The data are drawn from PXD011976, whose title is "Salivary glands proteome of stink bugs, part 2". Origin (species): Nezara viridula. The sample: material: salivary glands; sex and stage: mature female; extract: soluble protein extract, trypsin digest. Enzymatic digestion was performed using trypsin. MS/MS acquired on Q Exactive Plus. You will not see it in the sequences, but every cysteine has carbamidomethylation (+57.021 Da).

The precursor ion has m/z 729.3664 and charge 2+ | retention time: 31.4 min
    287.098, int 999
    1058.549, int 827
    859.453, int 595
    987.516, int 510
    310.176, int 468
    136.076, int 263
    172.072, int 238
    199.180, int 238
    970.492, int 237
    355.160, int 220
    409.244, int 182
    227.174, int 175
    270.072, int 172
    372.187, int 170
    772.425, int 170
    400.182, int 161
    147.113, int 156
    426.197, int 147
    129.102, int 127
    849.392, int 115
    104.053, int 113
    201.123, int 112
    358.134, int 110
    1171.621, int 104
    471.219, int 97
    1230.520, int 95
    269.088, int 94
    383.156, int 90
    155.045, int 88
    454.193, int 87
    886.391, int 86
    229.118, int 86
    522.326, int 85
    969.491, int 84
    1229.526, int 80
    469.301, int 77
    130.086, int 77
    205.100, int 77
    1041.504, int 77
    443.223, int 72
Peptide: GNDLAQSSYLVYK
P(correct): 99%
Calculated mass: 1456.7198 Da | Precursor mass error: -1.1 ppm | Bonds covered: 10 of 12 | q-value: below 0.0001 | Protein match: Contactin (NEZAVI_LOCUS3343, A0A9P0ECQ7) | Residues: 125-137
Explained peaks:
    287.098, int 999 [b3]
    1058.549, int 827 [y9]
    859.453, int 595 [y7]
    987.516, int 510 [y8]
    310.176, int 468 [y2]
    136.076, int 263 [Imm-Y]
    172.072, int 238 [b2]
    199.180, int 238 [none]
    970.492, int 237 [y8-NH3]
    355.160, int 220 [none]
    409.244, int 182 [y3]
    227.174, int 175 [none]
    270.072, int 172 [b3-NH3]
    372.187, int 170 [a4]
    772.425, int 170 [y6]
    400.182, int 161 [b4]
    147.113, int 156 [y1]
    426.197, int 147 [none]
    129.102, int 127 [y1-H2O]
    849.392, int 115 [none]
    104.053, int 113 [none]
    201.123, int 112 [DL-CO internal]
    358.134, int 110 [none]
    1171.621, int 104 [y10]
    471.219, int 97 [b5]
    1230.520, int 95 [none]
    269.088, int 94 [b3-H2O]
    383.156, int 90 [b4-NH3]
    155.045, int 88 [b2-NH3]
    454.193, int 87 [b5-NH3]
    886.391, int 86 [none]
    229.118, int 86 [DL internal]
    522.326, int 85 [y4]
    969.491, int 84 [none]
    1229.526, int 80 [none]
    469.301, int 77 [none]
    130.086, int 77 [y1-NH3]
    205.100, int 77 [none]
    1041.504, int 77 [none]
    443.223, int 72 [a5]